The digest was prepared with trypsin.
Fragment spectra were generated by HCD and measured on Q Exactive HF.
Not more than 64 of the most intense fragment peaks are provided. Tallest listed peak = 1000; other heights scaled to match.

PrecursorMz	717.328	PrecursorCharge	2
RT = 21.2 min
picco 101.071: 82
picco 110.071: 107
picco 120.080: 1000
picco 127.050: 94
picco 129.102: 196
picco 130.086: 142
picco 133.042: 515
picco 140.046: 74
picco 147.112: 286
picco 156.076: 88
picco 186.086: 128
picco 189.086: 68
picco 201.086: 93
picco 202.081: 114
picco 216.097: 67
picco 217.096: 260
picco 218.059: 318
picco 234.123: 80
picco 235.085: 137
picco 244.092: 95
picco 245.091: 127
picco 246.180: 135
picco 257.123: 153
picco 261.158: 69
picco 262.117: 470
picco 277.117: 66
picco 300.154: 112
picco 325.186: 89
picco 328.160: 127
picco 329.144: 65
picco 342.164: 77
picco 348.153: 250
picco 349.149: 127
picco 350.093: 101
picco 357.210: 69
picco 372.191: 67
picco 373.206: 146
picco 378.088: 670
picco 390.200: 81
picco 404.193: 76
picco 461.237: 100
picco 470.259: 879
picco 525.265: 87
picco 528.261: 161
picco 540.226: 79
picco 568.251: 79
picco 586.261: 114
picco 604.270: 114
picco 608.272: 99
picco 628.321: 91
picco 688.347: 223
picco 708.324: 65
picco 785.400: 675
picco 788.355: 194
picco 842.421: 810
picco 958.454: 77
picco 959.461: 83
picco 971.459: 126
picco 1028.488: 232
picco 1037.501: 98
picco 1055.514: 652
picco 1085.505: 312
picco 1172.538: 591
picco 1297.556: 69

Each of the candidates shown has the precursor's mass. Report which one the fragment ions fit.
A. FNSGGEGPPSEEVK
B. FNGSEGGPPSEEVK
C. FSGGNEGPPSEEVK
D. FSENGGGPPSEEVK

Candidate A.

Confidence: almost certain
Ions assigned:
- Imm-F, 120.080
- y1-H2O, 129.102
- y1-NH3, 130.086
- y1, 147.112
- internal-NS, 202.081
- a2, 234.123
- internal-GGE, 244.092
- b2-NH3, 245.091
- y2, 246.180
- b2, 262.117
- b3, 349.149
- y3-H2O, 357.210
- internal-PPSEE, 540.226
- y6, 688.347
- prec-H2O 2+, 708.324
- y7, 785.400
- y8, 842.421
- y9, 971.459
- y10, 1028.488
- y11, 1085.505
- y12, 1172.538